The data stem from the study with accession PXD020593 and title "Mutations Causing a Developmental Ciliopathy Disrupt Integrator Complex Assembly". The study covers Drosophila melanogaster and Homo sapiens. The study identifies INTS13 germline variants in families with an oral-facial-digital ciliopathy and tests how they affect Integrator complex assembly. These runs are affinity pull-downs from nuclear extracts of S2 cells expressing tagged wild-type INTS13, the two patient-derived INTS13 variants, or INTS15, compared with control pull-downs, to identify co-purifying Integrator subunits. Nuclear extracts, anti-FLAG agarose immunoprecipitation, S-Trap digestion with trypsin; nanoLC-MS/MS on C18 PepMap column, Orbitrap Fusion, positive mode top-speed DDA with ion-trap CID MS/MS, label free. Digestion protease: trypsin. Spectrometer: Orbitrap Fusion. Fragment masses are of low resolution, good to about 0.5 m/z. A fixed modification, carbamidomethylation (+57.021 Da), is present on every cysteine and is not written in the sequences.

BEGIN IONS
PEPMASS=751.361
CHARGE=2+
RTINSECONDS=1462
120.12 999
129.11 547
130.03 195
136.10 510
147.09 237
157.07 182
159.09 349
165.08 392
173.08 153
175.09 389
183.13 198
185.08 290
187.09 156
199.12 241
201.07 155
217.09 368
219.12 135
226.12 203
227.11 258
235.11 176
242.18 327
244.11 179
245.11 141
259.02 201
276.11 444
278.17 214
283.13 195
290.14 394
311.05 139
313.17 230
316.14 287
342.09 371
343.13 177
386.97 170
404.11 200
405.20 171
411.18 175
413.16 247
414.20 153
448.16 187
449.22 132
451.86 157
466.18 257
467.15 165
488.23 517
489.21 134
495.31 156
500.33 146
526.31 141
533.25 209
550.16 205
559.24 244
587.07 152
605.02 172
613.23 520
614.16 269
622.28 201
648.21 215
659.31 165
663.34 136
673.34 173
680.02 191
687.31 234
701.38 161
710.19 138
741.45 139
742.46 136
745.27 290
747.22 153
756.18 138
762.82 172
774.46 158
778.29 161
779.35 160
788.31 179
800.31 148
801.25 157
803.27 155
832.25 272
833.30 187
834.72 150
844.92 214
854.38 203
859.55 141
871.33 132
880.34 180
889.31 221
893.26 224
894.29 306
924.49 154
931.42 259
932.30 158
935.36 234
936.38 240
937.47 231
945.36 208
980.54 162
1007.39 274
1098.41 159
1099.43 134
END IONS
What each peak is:
147.09	y1 +K
278.17	y2 +M
488.23	y4 +PL
559.24	y5 +A
673.34	y6 +N
788.31	y7 +D
935.36	y8 +F
1098.41	y9 +Y
276.11	b2 +FQ
404.11	b3 +Q
129.11	y1-H2O
259.02	b2-NH3
386.97	b3-NH3
550.16	b4-NH3
136.10	Imm-Y
489.21	y4 isotope
1099.43	y9 isotope
Proposed peptides: {"FQQYFDNAPLMK": "99%"}
Mods: none | Chemical formula: C70H100N16O19S | Monoisotopic mass: 1500.7071 Da | Source protein: ATP-dependent RNA helicase DHX15 homolog (Dhx15, Q7K3M5) | Position in protein: 233-244 | Taxon: Drosophila melanogaster | Precursor neutral mass: 1500.707 Da | Residues the ladder does not order: F1-Q2, P9-L10